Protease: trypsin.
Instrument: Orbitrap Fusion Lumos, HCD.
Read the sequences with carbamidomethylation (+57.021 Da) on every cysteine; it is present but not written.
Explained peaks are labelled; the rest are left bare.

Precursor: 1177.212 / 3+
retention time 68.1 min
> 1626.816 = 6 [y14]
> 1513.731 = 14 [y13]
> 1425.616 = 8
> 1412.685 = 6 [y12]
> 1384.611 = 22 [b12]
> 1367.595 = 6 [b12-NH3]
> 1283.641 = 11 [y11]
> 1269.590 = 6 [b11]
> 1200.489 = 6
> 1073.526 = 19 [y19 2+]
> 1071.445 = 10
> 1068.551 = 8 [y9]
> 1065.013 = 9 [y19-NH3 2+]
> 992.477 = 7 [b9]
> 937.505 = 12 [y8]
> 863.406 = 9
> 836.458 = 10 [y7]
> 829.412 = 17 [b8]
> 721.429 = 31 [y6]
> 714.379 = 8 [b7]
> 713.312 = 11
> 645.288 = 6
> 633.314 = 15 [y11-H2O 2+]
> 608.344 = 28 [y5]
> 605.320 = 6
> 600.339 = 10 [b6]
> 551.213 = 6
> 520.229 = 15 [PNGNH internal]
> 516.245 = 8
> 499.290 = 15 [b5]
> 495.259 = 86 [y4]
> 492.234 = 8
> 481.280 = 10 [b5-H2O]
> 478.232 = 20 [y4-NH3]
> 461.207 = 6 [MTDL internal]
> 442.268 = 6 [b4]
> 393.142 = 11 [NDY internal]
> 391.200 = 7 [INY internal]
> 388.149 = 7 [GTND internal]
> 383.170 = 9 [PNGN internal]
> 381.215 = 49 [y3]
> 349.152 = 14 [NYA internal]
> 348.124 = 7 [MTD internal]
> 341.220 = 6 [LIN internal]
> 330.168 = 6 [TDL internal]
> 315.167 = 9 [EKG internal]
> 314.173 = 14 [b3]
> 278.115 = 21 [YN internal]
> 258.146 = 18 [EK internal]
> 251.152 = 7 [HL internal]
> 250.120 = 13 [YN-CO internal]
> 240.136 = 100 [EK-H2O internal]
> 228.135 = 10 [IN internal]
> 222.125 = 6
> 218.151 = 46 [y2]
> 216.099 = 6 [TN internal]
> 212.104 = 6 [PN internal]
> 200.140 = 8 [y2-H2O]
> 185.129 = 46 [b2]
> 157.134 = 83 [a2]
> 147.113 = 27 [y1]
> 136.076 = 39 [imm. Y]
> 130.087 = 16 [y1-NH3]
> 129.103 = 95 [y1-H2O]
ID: AIEKGTNDYYNDPNGNHLTESQMTDLINYAK
Posterior probability: 0.99
Calculated monoisotopic mass: 3528.6103 Da
Explained intensity: 93%
Backbone bonds with an ion: 23 of 30
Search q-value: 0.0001
Precursor neutral mass: 3528.614 Da